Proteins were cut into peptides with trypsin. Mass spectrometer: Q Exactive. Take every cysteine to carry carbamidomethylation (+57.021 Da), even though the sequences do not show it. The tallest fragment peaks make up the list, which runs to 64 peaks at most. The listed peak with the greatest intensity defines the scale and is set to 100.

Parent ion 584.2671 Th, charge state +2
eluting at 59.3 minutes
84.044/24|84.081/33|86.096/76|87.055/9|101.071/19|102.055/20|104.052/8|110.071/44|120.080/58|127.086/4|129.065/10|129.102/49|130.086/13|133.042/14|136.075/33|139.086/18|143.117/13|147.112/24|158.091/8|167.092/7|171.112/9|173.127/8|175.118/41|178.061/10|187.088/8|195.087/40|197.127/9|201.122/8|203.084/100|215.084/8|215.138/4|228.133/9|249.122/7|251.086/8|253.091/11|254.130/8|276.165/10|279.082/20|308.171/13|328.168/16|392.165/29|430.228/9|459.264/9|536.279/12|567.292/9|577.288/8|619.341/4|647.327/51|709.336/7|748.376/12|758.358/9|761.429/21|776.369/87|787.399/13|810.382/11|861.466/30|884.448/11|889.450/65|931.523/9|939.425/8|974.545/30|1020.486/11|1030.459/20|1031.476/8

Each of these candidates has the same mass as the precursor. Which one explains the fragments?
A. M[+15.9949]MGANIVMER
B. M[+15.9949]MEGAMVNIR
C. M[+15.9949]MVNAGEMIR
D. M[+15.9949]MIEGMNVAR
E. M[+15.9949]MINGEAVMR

Select D (M[+15.9949]MIEGMNVAR). Tally of matched b and y ions: 4 for A, 4 for B, 4 for C, 8 for D and 6 for E.

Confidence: probable, 90%
Also possible: MM[+15.9949]IEGMNVAR, outside chance, 10%
Fragment assignments (first sequence): 84.044 -> imm E-H2O, 86.096 -> imm L/I, 87.055 -> imm N, 102.055 -> imm E, 104.052 -> imm M, 158.091 -> y1-NH3, 175.118 -> y1, 215.084 -> b2-CH4SO, 251.086 -> a2, 279.082 -> b2, 328.168 -> b3-CH4SO, 392.165 -> b3, 459.264 -> y4, 647.327 -> y6, 758.358 -> y7-H2O, 776.369 -> y7, 889.450 -> y8, 1020.486 -> y9